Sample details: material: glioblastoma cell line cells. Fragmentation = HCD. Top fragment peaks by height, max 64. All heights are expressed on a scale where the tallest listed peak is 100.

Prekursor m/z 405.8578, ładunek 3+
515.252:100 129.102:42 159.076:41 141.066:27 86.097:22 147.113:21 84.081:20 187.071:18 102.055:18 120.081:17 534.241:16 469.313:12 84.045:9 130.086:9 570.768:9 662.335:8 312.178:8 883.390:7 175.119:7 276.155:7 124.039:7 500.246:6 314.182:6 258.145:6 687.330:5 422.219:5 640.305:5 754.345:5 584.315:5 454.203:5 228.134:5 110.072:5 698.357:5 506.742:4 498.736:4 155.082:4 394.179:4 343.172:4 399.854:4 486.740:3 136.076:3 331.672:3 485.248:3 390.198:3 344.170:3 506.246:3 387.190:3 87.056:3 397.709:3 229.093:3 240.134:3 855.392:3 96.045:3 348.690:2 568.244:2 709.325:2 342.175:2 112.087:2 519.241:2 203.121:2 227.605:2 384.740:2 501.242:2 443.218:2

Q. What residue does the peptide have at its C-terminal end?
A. Lysine, K.

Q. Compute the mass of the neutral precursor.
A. Taking the proton mass 1.00728 off the m/z and then multiplying by 3 gives 1214.552 Da.

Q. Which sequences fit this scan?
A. GEGERPAQ[+0.9840]NEK
Reliability: fairly high, 85%
Runners-up: GEGERPAQN[+0.9840]EK, very low, 15%
Positional isomers that this scan does not fully resolve.

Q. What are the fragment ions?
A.
| m/z | ion |
|---|---|
| 84.045 | imm. E-H2O |
| 84.081 | imm. K-NH3 |
| 87.056 | imm. N |
| 102.055 | imm. E |
| 112.087 | imm. R-NH3 |
| 129.102 | y1-H2O+ |
| 130.086 | y1-NH3+ |
| 147.113 | y1+ |
| 159.076 | a2+ |
| 187.071 | b2+ |
| 258.145 | y2-H2O+ |
| 276.155 | y2+ |
| 343.172 | GER internal |
| 344.170 | y6++ |
| 390.198 | y3+ |
| 399.854 | prec-H2O+++ |
| 422.219 | y7++ |
| 486.740 | y8++ |
| 506.246 | y9-H2O++ |
| 506.742 | y9-NH3++ |
| 515.252 | y9++ |
| 519.241 | y4+ |
| 570.768 | y10-H2O++ |
| 687.330 | y6+ |

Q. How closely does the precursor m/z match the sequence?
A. m/z (calc) = 405.8582; error = -1.0 ppm.